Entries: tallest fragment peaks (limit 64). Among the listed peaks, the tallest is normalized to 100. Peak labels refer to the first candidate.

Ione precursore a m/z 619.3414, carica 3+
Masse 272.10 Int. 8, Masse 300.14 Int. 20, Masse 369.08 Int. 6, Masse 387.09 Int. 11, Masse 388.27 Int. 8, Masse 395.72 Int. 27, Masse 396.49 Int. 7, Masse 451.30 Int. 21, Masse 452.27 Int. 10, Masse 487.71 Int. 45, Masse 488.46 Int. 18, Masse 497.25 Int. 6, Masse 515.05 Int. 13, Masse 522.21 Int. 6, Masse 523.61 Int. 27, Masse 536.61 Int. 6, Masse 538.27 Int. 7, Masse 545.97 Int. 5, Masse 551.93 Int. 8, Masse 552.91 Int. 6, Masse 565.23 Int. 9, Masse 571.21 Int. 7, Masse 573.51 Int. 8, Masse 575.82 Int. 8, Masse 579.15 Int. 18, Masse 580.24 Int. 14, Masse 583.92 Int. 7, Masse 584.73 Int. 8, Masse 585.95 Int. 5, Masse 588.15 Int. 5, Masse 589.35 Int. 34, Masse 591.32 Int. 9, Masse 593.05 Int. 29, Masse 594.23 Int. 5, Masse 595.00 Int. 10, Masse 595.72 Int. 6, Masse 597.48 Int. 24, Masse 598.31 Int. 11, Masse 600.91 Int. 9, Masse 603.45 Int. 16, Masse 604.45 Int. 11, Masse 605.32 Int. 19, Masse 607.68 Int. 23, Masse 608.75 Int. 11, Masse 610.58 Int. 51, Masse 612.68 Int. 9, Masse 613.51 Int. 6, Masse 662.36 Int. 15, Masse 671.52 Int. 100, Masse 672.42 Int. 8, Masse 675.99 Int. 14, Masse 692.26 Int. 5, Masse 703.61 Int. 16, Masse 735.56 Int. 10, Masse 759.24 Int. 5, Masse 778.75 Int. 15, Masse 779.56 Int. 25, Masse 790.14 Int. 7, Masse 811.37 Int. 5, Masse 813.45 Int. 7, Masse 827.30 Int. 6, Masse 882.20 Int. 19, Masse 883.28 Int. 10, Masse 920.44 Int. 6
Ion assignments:
| m/z | ion |
|---|---|
| 451.30 | y_1 |
| 395.72 | y_4(2+) |
| 487.71 | y_6(2+) |
| 523.61 | y_7(2+) |
| 671.52 | y_10(2+) |
| 735.56 | y_11(2+) |
| 778.75 | y_12(2+) |
| 300.14 | b_3 |
| 387.09 | b_4 |
| 515.05 | b_5 |
| 811.37 | b_8 |
| 882.20 | b_9 |
| 703.61 | b_14(2+) |
| 369.08 | b_4-H2O |
| 272.10 | a_3 |
| 883.28 | b_9 M+1 |
What it could be:
* (ac)-SAVSQPQAAPSPLEK(tmtpro) (confidence 0.99)
Modifications: acetylation on the N-terminus and a TMTpro tag on K15; Intensity explained: 39%; Cleavages seen: 7 of 14

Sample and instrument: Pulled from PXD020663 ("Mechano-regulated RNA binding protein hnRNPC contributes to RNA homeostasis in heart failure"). In terms of species, the sample is from Homo sapiens. The digest was prepared with trypsin. The fragmentation method was CID, and the measurements were made on Orbitrap Fusion Lumos. Fragment tolerance: 0.5 m/z.